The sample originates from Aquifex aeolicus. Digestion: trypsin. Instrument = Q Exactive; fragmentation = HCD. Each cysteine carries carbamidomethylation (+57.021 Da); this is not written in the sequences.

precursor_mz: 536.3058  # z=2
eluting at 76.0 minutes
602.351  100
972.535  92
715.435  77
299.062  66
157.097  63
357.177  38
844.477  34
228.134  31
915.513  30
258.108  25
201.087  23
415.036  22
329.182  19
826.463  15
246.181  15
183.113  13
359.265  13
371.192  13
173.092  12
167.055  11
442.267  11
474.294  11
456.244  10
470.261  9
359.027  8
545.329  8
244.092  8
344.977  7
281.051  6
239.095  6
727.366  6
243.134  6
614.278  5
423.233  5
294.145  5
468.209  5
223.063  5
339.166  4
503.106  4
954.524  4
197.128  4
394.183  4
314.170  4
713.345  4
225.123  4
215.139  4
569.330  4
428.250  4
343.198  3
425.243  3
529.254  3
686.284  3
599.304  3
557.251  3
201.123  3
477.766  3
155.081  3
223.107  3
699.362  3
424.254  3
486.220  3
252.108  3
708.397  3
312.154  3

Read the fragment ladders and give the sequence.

The precursor is at m/z 536.3058, its charge is 2+, and its neutral mass is 1070.597 Da.

y fragments, read from the C-terminus, starting with one water and one proton (19.018):
y2 246.181: +227.163 = a gap that may be K + V (this step gives no order)
y3 359.265: +113.084 = L/I
y4 474.294: +115.029 = D
y5 545.329: +71.035 = A
y6 602.351: +57.022 = G
y7 715.435: +113.084 = L/I
y8 844.477: +129.042 = E
y9 915.513: +71.036 = A
y10 972.535: +57.022 = G
From the final y ion to the whole peptide (MH+): 99.07 = V

Starting from a proton (1.007), the b series reads from the N-terminus:
b? 157.097: +156.090 = a gap that may be R, or G + V (this step gives no order)
b? 228.134: +71.037 = A
b? 357.177: +129.043 = E
b? 470.261: +113.084 = L/I
b? 713.345: +243.084 = a gap that may be D + Q, or E + N, or G + W (this step gives no order)
Step from the final b ion to the whole peptide (MH+ - H2O): 340.25 = an unread stretch

Combined: VGAELGADL<227.163>. These steps give only the mass of each gap. Read L as L or I.

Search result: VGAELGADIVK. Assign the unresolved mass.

VK weighs 227.163, for the gap of 227.163.
Whole peptide: calculated 1070.597 Da, measured 1070.597.

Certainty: confident
Fragment matches:
157.097  b2
173.092  internal-AE-CO
201.087  internal-AE
215.139  internal-EL-CO
225.123  internal-EL-H2O
228.134  b3
243.134  internal-EL
244.092  internal-GAD
246.181  y2
258.108  internal-GAE
314.170  internal-AEL
329.182  a4
339.166  b4-H2O
357.177  b4
359.265  y3
371.192  internal-GAEL
442.267  a5
470.261  b5
474.294  y4
477.766  y10-H2O^2
545.329  y5
602.351  y6
713.345  b8
715.435  y7
826.463  y8-H2O
844.477  y8
915.513  y9
954.524  y10-H2O
972.535  y10